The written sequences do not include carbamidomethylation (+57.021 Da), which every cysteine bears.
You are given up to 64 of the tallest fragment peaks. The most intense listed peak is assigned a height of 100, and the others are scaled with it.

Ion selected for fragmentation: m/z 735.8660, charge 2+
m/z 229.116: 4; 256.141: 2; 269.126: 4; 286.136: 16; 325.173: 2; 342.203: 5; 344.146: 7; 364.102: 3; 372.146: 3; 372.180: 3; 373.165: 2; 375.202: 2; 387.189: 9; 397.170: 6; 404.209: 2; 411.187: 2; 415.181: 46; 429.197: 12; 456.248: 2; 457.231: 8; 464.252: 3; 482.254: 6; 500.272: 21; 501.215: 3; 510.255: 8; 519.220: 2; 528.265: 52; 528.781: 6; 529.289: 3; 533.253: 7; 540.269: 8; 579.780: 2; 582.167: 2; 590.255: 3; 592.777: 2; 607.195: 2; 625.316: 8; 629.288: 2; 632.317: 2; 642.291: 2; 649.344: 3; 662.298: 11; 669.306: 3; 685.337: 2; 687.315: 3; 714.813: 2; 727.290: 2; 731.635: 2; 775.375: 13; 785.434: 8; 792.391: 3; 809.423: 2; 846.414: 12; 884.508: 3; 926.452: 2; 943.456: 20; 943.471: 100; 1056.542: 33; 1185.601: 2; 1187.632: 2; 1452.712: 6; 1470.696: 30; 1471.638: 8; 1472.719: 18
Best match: ADVELPALEEEQK, probability 0.99
Modifications: none
Theoretical neutral mass: 1469.7250 Da
Precursor mass error: -5.1 ppm
Share of listed intensity explained: 65%
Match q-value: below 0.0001
Precursor neutral mass: 1469.717 Da
Order not fixed by the main ion series: A1-V3, E11-K13
Assigned peaks:
m/z 229.116: 4 int(VE); 256.141: 2 unassigned; 269.126: 4 unassigned; 286.136: 16 b3; 325.173: 2 unassigned; 342.203: 5 int(VEL); 344.146: 7 unassigned; 364.102: 3 unassigned; 372.146: 3 unassigned; 372.180: 3 unassigned; 373.165: 2 unassigned; 375.202: 2 unassigned; 387.189: 9 y3-NH3; 397.170: 6 b4-H2O; 404.209: 2 y3; 411.187: 2 unassigned; 415.181: 46 b4; 429.197: 12 unassigned; 456.248: 2 unassigned; 457.231: 8 unassigned; 464.252: 3 unassigned; 482.254: 6 unassigned; 500.272: 21 a5; 501.215: 3 int(LEEE); 510.255: 8 b5-H2O; 519.220: 2 unassigned; 528.265: 52 b5; 528.781: 6 y9²⁺; 529.289: 3 unassigned; 533.253: 7 y4; 540.269: 8 unassigned; 579.780: 2 unassigned; 582.167: 2 unassigned; 590.255: 3 unassigned; 592.777: 2 unassigned; 607.195: 2 unassigned; 625.316: 8 b6; 629.288: 2 unassigned; 632.317: 2 unassigned; 642.291: 2 unassigned; 649.344: 3 unassigned; 662.298: 11 y5; 669.306: 3 int(PALEEE); 685.337: 2 unassigned; 687.315: 3 unassigned; 714.813: 2 unassigned; 727.290: 2 unassigned; 731.635: 2 unassigned; 775.375: 13 y6; 785.434: 8 unassigned; 792.391: 3 unassigned; 809.423: 2 b8; 846.414: 12 y7; 884.508: 3 unassigned; 926.452: 2 y8-NH3; 943.456: 20 unassigned; 943.471: 100 y8; 1056.542: 33 y9; 1185.601: 2 y10; 1187.632: 2 unassigned; 1452.712: 6 unassigned; 1470.696: 30 unassigned; 1471.638: 8 unassigned; 1472.719: 18 unassigned

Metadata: Sample source (organism): Akkermansia muciniphila ATCC BAA-835. Protein digestion was performed with trypsin. Acquisition was done on timsTOF Pro.